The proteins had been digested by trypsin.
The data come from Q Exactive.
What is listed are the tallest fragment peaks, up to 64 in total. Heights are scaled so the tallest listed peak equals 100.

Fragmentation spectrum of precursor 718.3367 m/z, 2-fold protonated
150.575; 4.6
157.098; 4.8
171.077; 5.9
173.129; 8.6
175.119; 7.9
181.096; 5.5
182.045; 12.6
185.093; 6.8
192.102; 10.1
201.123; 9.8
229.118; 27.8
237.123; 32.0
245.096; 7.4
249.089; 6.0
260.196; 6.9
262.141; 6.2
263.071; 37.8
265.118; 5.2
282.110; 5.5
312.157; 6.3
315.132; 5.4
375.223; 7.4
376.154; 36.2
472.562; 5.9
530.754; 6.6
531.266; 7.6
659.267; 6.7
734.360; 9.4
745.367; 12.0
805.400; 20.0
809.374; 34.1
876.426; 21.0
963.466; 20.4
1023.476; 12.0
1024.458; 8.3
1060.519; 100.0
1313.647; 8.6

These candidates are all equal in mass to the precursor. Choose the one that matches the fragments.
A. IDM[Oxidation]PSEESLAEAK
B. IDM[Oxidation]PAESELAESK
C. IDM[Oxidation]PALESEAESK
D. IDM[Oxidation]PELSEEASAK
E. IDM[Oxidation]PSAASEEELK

E, which is IDM[Oxidation]PSAASEEELK. b and y ions that find a matching peak: 6 for A, 5 for B, 5 for C, 5 for D and 9 for E.

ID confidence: 0.99
Peak annotations:
260.20,y2+
734.36,y6+
805.40,y7+
876.43,y8+
963.47,y9+
1060.52,y10+
530.75,y10++
229.12,b2+
376.15,b3+
312.16,b3-CH4SO+
201.12,a2+
157.10,int. PS-CO
185.09,int. PS
245.10,int. M[Oxidation]P
263.07,int. DM[Oxidation]